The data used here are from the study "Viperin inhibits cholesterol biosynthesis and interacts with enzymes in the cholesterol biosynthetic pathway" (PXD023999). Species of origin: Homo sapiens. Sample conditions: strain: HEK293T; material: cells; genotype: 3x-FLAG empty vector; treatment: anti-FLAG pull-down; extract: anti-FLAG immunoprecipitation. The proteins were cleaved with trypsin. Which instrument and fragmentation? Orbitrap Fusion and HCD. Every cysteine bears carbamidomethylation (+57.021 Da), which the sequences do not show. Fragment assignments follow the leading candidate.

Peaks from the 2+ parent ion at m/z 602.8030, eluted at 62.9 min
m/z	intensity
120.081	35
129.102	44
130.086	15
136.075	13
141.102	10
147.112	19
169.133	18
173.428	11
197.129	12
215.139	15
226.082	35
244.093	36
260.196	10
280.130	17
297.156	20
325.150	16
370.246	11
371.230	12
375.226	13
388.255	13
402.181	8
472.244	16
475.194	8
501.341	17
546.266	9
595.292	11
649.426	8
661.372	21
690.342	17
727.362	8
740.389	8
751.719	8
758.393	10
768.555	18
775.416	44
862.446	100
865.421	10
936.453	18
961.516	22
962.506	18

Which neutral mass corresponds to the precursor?
1203.591 Da, calculated as (m/z − 1.00728) × 2.

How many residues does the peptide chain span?
A total of 10 residues.

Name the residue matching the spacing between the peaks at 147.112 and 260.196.
Measured gap 113.084 versus residue mass 113.084: a match to leucine or isoleucine (L/I).

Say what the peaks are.
y(1): 147.112
y(2): 260.196
y(3): 388.255
y(4): 501.341
y(5): 661.372
y(6): 775.416
y(7): 862.446
y(8): 961.516
b(2): 244.093
y(1)-H2O: 129.102
y(1)-NH3: 130.086
y(3)-H2O: 370.246
y(3)-NH3: 371.230
y(6)-NH3: 758.393
b(2)-H2O: 226.082
b(3)-H2O: 325.150
int(CIQ): 402.181
int(SNCI): 475.194

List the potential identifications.
ENVSNCIQLK
Probability correct: 99%